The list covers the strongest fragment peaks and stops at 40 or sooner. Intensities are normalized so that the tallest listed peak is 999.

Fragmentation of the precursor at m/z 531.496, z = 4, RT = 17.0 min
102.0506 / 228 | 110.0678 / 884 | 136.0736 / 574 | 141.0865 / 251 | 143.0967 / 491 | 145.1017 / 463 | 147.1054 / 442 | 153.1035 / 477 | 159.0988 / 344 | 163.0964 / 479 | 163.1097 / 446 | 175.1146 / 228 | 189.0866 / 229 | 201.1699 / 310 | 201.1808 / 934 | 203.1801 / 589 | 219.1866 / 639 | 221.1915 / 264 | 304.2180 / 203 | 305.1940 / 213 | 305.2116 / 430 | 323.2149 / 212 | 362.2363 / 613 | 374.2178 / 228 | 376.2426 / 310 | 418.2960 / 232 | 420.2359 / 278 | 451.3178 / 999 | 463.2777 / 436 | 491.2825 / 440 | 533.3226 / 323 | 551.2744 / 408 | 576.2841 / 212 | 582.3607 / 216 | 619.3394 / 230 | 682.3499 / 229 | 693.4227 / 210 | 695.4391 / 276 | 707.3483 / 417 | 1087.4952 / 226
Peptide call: (itraq8)-GELDGEMGDAHMAMQAR, probability 90%
Modifications: an iTRAQ 8-plex tag on the N-terminus
Formula: C78[13C]7H139N26[15N]O30S3
Intensity explained: 16%
Bond coverage: 6 of 16
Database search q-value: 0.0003
Measured neutral mass: 2121.955 Da
Assigned peaks:
- y3, 374.2178
- y5, 576.2841
- y6, 707.3483
- y10, 1087.4952
- b1, 362.2363
- b2, 491.2825
- a2, 463.2777

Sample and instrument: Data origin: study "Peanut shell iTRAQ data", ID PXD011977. Organism: Arachis hypogaea. Conditions of this sample: run type: fraction series; material: shell; extract: high-pH reversed-phase peptide fraction; itraq channels: mixed treatment conditions. Digested with trypsin. The data come from TripleTOF 5600.